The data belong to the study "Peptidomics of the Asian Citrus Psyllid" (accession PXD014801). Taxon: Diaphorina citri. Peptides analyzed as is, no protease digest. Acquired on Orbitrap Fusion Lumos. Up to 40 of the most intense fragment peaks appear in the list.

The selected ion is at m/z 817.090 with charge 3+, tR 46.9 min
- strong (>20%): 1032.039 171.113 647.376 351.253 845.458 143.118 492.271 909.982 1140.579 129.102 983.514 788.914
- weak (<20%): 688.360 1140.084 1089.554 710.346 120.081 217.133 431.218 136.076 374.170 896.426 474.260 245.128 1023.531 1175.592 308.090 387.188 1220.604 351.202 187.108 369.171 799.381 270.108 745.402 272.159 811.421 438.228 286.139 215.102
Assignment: VATDPFELSLRPNIWGSGASGFK
Assignment confidence: high
Formula: C112H169N29O33 | Calculated mass: 2448.2438 Da | Share of listed intensity explained: 71% | Bond coverage: 13 of 22 | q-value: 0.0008 | Protein: Eukaryotic translation initiation factor 4 gamma 3-like (LOC103524978, A0A3Q0INZ4) | Protein positions: 210-232 | Organism: Diaphorina citri | Observed mass: 2448.248 Da
Fragment annotation: 351.202 y3, 710.346 y8, 896.426 y9, 1220.604 y12, 745.402 y14++, 788.914 y15++, 845.458 y16++, 909.982 y17++, 983.514 y18++, 1032.039 y19++, 1089.554 y20++, 1140.084 y21++, 1175.592 y22++, 171.113 b2, 272.159 b3, 387.188 b4, 129.102 y1-H2O, 1023.531 y19-NH3++, 143.118 a2, 811.421 precursor-NH3+++, 217.133 PF-CO internal, 245.128 PF internal, 374.170 PFE internal, 120.081 Imm-F, 1140.579 y21++ 13C